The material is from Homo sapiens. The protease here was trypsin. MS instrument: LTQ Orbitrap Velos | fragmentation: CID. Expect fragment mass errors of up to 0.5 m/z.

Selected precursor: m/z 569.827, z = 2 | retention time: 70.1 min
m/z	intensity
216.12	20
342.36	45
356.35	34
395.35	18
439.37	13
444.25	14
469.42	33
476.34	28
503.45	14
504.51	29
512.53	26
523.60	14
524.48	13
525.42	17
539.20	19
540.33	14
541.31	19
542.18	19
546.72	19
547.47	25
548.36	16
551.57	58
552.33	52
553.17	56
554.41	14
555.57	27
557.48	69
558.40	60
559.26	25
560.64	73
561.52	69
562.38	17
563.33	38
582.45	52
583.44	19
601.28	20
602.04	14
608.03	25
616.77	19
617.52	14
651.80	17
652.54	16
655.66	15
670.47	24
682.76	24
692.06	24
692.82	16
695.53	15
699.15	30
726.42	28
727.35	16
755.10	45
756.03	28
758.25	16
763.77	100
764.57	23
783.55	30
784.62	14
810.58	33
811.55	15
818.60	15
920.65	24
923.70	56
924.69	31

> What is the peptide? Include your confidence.
SQLDIIIHSL (near certain)

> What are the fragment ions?
560.64 is parent-H2O^2, 557.48 is b5, 923.70 is y8, 582.45 is y5, 356.35 is y3, 469.42 is y4, 810.58 is y7, 924.69 is y8 13C, 783.55 is b7, 920.65 is b8, 670.47 is b6, 216.12 is b2, 583.44 is y5 13C, 652.54 is b6-H2O, 811.55 is y7 13C, 695.53 is y6, 784.62 is b7 13C, 444.25 is b4

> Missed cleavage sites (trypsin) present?
Zero.